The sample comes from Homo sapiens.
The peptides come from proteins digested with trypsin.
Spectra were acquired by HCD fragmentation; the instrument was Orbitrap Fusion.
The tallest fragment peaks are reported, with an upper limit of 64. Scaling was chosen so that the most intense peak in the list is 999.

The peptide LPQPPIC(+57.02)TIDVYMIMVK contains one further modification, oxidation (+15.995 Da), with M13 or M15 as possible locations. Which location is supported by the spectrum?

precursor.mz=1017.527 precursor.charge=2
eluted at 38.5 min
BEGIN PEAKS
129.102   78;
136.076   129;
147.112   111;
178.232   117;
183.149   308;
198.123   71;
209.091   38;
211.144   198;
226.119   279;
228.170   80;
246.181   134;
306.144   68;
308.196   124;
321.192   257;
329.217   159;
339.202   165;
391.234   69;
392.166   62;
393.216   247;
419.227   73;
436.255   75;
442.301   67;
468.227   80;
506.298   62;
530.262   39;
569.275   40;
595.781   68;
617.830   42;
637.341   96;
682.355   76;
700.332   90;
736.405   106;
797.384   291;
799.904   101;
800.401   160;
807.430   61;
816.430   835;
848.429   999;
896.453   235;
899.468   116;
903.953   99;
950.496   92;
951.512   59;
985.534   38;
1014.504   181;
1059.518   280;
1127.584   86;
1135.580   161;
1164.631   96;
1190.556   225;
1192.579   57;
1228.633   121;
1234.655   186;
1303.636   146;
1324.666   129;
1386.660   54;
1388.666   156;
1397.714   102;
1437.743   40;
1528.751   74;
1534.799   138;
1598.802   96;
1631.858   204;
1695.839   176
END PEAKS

Looking at y3+ at 393.216, y4+ at 506.298 and b13+ at 1528.751, the match is with M15, not with M13. Site assignment: M15 (LPQPPIC(+57.02)TIDVYMIM(+15.99)VK).

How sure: 99%
Explained peaks: 848.429: y14++ | 816.430: y14-CH4SO++ | 183.149: a2+ | 226.119: PQ internal | 321.192: b3-H2O+ | 393.216: y3+ | 1631.858: y14-CH4SO+ | 211.144: b2+ | 1234.655: b11+ | 1014.504: y8+ | 1695.839: y14+ | 339.202: b3+ | 1135.580: b10+ | 800.401: y6+ | 329.217: y3-CH4SO+ | 1388.666: y11+ | 1534.799: y13-CH4SO+ | 246.181: y2+ | 1324.666: y11-CH4SO+ | 136.076: immonium Y | 308.196: PPI internal | 1228.633: y10+ | 899.468: y7+ | 147.112: y1+ | 736.405: y6-CH4SO+ | 1397.714: b12+ | 799.904: y13++ | 903.953: y15-NH3++ | 1598.802: y13+ | 637.341: y5+ | 1164.631: y10-CH4SO+ | 950.496: y8-CH4SO+ | 700.332: PIC(+57.02)TID internal | 1127.584: y9+ | 468.227: PPIC(+57.02) internal | 228.170: y2-H2O+ | 129.102: y1-H2O+ | 682.355: PPIC(+57.02)TI internal | 436.255: b4+ | 1528.751: b13+ | 419.227: b4-NH3+ | 198.123: PQ-CO internal | 442.301: y4-CH4SO+ | 392.166: MIM(+15.99) internal | 506.298: y4+ | 569.275: PPIC(+57.02)T internal | 1437.743: y12-CH4SO+